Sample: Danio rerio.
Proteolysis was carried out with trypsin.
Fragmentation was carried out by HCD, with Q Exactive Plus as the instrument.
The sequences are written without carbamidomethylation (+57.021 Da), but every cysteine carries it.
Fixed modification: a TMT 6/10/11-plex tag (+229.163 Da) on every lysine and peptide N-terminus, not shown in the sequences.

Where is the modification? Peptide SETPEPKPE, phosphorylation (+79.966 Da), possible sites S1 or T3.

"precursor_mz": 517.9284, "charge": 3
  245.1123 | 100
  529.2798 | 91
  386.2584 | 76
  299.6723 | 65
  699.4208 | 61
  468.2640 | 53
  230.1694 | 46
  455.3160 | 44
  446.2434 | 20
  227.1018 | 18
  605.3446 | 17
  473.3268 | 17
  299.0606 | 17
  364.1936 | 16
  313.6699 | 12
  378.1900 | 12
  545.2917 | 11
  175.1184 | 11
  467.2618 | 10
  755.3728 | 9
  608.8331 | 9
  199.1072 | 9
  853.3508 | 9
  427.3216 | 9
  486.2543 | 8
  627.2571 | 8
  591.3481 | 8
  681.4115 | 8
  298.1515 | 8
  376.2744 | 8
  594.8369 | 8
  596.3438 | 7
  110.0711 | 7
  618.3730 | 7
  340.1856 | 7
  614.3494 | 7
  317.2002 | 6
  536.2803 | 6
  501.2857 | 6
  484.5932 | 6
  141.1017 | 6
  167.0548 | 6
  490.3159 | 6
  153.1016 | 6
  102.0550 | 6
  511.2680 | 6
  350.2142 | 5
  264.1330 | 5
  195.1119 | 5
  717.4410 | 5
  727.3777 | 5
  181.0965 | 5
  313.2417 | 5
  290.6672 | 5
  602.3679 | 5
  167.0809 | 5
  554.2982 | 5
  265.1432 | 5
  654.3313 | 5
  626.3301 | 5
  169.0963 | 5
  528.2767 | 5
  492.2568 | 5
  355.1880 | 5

The modification sits at T3, so the peptide is SET[+79.9663]PEPKPE. Modification at T3 explains b1+ at 317.2002 and b2+ at 446.2434; modification at S1 does not.

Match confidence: 0.99
Marked peaks:
245.11	y2+
602.37	y3+
699.42	y4+
350.21	y4++
317.20	b1+
446.24	b2+
627.26	b3+
853.35	b5+
654.33	b7++
227.10	y2-H2O+
681.41	y4-H2O+
529.28	b3-H3PO4+
626.33	b4-H3PO4+
755.37	b5-H3PO4+
605.34	b7-H3PO4++
102.06	immonium E
230.17	whole tag